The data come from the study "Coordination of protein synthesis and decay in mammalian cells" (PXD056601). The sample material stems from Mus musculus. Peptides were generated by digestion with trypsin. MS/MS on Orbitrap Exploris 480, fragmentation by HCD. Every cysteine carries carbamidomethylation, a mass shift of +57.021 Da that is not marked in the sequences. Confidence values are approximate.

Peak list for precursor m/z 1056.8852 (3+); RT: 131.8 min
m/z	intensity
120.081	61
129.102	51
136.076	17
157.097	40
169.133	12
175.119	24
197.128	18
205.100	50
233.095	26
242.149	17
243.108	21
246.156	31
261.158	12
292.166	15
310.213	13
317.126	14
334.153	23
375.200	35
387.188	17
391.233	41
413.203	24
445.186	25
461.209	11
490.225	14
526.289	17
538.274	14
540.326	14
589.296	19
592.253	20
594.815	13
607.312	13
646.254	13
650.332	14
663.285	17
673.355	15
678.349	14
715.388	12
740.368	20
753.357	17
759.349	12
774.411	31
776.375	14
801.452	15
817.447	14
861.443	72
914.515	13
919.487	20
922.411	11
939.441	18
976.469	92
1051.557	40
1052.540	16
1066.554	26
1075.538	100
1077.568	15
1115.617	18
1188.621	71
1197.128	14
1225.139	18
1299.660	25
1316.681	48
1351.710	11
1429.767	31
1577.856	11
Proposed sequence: MANQFALYKPVTDLFLQLVDSGKVDEAR - confident
Mods: none
Elemental formula: C143H226N36O43S
Monoisotopic mass: 3167.6325 Da
Intensity explained: 69%
Bond coverage: 20 of 27
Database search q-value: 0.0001
Protein: Leucine-rich PPR motif-containing protein, mitochondrial (Lrpprc, Q6PB66)
Protein positions: 1242-1269
Protein's organism: Mus musculus
Measured neutral mass: 3167.634 Da
Marked peaks:
120.081  imm. F
136.076  imm. Y
169.133  int(PV-CO)
175.119  y1
197.128  int(PV)
242.149  int(LQ)
243.108  int(NQ)
246.156  y2
261.158  int(LF)
292.166  int(YK)
317.126  b3
375.200  y3
413.203  int(PVTD)
445.186  b4
490.225  y4
526.289  int(PVTDL)
538.274  y10++
589.296  y5
592.253  b5
594.815  y11++
650.332  y12-NH3++
663.285  b6
673.355  int(PVTDLF)
715.388  y13++
740.368  b13++
759.349  b7-NH3
774.411  y7
776.375  b7
861.443  y8
922.411  b8-NH3
939.441  b8
976.469  y9
1051.557  y19++
1075.538  y10
1115.617  y20++
1188.621  y11
1197.128  y21++
1299.660  y12-NH3
1316.681  y12
1429.767  y13